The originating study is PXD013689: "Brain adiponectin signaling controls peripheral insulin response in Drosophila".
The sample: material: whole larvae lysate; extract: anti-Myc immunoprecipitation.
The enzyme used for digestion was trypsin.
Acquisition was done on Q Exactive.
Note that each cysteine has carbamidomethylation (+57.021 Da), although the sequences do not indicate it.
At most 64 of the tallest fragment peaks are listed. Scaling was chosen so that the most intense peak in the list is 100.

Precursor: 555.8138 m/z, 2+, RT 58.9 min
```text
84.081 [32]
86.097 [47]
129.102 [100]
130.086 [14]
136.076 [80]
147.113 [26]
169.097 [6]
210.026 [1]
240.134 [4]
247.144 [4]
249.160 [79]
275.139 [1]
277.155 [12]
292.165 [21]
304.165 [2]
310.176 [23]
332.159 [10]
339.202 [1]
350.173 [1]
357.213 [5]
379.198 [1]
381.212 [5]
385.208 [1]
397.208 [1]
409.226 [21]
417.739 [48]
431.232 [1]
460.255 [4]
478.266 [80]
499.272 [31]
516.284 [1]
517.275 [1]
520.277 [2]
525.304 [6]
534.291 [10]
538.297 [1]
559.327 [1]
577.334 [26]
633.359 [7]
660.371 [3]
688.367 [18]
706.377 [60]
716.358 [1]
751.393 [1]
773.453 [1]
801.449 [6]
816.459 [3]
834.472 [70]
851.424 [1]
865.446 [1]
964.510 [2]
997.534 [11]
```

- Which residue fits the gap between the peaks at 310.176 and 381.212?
  The interval measures 71.036 and matches alanine (A), residue mass 71.037.

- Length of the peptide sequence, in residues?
  Residue count: 9.

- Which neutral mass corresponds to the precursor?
  Taking the proton mass 1.00728 off the m/z and then multiplying by 2 gives 1109.613 Da.

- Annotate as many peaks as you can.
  {"y(1) +K": 147.113, "y(2) +Y": 310.176, "y(3) +A": 381.212, "y(4) +P": 478.266, "y(5) +V": 577.334, "y(6) +E": 706.377, "y(7) +K": 834.472, "y(7)^2": 417.739, "y(8) +Y": 997.534, "y(8)^2": 499.272, "b(2) +LY": 277.155, "b(4) +KE": 534.291, "b(5) +V": 633.359, "b(7) +PA": 801.449, "b(8) +Y": 964.510, "y(1)-H2O": 129.102, "y(1)-NH3": 130.086, "y(2)-H2O": 292.165, "y(4)-H2O": 460.255, "y(6)-H2O": 688.367, "y(7)-H2O": 816.459, "y(7)-NH3^2": 409.226, "b(4)-H2O": 516.284, "a(2)": 249.160, "a(7)": 773.453, "internal PA": 169.097, "internal PAY": 332.159, "internal KEV-H2O": 339.202, "internal KEV": 357.213, "internal EVPA": 397.208, "internal VPAY": 431.232, "internal YKEV": 520.277, "imm. K-NH3": 84.081, "imm. L/I": 86.097, "imm. Y": 136.076}

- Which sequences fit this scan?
  LYKEVPAYK
Conf.: almost certain